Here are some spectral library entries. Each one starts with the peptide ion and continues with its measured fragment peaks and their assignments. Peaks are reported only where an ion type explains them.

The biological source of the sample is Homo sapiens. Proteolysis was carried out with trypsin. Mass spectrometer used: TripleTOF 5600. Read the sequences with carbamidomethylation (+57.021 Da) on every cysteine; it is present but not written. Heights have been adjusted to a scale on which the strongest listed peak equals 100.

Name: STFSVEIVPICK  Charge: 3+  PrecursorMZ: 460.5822
```
Masse 86.099 Int. 18 = immonium L/I
Masse 120.081 Int. 11 = immonium F
Masse 189.088 Int. 11 = b2
Masse 259.149 Int. 18 = y4²⁺
Masse 307.149 Int. 28 = y2
Masse 420.228 Int. 11 = y3
Masse 504.247 Int. 11 = b5-H2O
Masse 517.284 Int. 100 = y4
Masse 616.355 Int. 10 = y5
Masse 633.291 Int. 16 = b6-H2O
Masse 651.294 Int. 17 = b6
Masse 764.389 Int. 10 = b7
```
Probability correct: 99%